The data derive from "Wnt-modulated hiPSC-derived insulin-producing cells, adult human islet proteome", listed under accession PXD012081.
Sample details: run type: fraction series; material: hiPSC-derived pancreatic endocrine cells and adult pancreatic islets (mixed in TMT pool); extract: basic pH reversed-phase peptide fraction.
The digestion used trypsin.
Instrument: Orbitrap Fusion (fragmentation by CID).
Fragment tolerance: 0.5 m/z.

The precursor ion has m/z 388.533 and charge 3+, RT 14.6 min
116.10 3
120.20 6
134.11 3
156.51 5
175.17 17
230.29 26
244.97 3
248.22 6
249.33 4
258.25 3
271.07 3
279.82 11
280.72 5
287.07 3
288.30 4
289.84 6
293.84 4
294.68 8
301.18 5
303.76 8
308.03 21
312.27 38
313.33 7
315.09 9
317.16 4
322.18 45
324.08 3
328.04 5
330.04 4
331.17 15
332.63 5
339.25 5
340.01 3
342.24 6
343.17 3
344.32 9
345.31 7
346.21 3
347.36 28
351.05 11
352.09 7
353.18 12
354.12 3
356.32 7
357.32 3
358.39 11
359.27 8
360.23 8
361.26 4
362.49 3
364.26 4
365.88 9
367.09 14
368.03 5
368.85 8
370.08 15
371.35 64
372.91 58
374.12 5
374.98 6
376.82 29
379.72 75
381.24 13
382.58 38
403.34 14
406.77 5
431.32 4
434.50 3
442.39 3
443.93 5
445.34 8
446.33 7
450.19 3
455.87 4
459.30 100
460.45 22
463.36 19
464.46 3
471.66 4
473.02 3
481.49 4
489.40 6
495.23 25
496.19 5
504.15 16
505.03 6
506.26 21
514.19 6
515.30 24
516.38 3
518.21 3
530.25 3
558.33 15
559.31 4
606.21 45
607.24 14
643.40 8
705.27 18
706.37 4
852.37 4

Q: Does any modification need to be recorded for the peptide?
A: Yes, this peptide has a TMT 6/10/11-plex tag on the N-terminus and carbamidomethylation on C3.

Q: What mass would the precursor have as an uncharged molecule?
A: 1162.577 Da, calculated as (m/z − 1.00728) × 3.

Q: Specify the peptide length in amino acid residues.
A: 7 residues in total.

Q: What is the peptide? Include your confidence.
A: [TMT6plex]-ESC[Carbamidomethyl]VFHR [almost certain]

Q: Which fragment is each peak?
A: 459.30 [y3], 606.21 [b3], 312.27 [y2], 382.58 [parent-18^3+], 230.29 [y3^2+], 495.23 [b6^2+], 460.45 [y3 M+1], 705.27 [b4], 175.17 [y1], 331.17 [a1], 558.33 [y4], 607.24 [b3 M+1], 403.34 [y6^2+], 353.18 [b4^2+], 279.82 [y4^2+], 344.32 [b4-18^2+], 120.20 [F immonium], 559.31 [y4 M+1], 706.37 [b4 M+1], 852.37 [b5]